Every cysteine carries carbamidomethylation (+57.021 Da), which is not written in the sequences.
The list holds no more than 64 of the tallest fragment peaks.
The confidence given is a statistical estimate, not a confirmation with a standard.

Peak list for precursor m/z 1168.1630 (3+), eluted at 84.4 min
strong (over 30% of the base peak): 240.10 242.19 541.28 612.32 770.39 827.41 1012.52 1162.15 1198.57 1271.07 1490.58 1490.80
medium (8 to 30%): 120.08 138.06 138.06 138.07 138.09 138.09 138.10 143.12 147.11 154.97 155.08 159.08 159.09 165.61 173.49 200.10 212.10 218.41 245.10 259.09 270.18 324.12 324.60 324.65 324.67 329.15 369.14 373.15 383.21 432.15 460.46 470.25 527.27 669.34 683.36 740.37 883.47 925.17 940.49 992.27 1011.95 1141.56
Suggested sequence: QAEETCAGDPEGGECVAAWDEVEELSAAASHAR 90%
Modified residues: only the fixed ones
Matched intensity: 34%
Cleavages seen: 12 of 32
Order not shown by the fragments: Q1-A2, E4-D9, P10-V22, H31-R33
Peak identities:
y(3)	383.21
y(4)	470.25
y(5)	541.28
y(6)	612.32
y(7)	683.36
y(8)	770.39
y(9)	883.47
y(10)	1012.52
y(11)	1141.56
y(24)²⁺	1271.07
b(2)	200.10
b(3)	329.15
int. AWD	373.15
W immonium	159.09

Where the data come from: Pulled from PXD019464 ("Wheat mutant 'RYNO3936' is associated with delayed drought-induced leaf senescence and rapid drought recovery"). Organism of origin: Triticum aestivum. Conditions of this sample: material: leaf. Protein cleavage by trypsin. The mass spectrometer used for acquisition was Orbitrap Fusion.